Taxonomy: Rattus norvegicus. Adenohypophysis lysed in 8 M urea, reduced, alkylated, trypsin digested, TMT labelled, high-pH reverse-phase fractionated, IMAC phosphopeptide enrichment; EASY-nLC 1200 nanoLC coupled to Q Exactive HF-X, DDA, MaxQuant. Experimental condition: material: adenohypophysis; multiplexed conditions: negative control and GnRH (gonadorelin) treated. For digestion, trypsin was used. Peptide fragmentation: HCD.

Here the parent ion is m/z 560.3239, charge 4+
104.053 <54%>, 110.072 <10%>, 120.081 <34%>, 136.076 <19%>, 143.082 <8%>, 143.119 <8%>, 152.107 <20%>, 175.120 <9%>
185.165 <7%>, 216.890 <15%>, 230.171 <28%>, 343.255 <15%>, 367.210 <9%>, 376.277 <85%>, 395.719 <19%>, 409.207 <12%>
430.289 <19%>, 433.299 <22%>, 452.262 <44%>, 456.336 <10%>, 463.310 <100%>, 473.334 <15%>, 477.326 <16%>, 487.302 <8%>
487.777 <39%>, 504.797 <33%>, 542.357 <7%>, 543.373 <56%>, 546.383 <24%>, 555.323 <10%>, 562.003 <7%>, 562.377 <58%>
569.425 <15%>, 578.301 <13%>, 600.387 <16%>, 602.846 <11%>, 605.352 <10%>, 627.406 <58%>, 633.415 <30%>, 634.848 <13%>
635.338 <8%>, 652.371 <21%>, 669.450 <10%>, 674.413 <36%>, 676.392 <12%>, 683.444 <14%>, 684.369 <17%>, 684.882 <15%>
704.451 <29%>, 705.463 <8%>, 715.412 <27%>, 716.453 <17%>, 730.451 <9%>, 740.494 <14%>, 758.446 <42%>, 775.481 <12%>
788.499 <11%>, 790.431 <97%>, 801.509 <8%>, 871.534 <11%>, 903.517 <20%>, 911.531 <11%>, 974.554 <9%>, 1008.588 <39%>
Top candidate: [TMT6plex]-LLGNMIVIMM[Oxidation]GHHLGK[TMT6plex]
Match probability: 0.50
Lower-ranked matches: [TMT6plex]-LLGNMIVIM[Oxidation]MGHHLGK[TMT6plex] (confidence 0.45)
The doubt is over which residue is modified.
Measured neutral mass: 2237.266 Da
What each peak is (best match):
376.277	y1
433.299	y2
546.383	y3
683.444	y4
578.301	y8^2
634.848	y9^2
343.255	b1
456.336	b2
627.406	b4
758.446	b5
871.534	b6
602.846	y9-CH4SO^2
730.451	a5
104.053	imm M
110.072	imm H
230.171	cleaved tag